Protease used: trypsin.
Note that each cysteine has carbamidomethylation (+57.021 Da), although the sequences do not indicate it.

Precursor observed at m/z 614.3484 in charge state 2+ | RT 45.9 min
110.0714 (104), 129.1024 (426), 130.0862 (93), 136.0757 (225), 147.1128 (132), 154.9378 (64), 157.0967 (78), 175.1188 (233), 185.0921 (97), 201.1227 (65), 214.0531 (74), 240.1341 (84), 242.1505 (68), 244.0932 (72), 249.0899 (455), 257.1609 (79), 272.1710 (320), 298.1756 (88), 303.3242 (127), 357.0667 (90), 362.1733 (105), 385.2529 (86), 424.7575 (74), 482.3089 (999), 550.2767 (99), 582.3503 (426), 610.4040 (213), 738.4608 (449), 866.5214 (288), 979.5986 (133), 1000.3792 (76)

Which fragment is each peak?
{"175.12": "y1", "185.09": "b2-CH4SO", "242.15": "LQ internal", "249.09": "b2", "257.16": "QK internal", "298.18": "b3-CH4SO", "362.17": "b3", "385.25": "y3", "482.31": "y4", "582.35": "parent-CH4SO 2+", "610.40": "y5", "738.46": "y6", "866.52": "y7", "979.60": "y8"}

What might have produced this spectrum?
- TM(ox)LQQKPPIR (high)

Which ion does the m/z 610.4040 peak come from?
Peak at m/z 610.4040, assigned y5: the last 5 residues (KPPIR), charge 1+.

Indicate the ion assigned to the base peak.
The ion y4 accounts for m/z 482.3089: the last 4 residues (PPIR), charge 1+.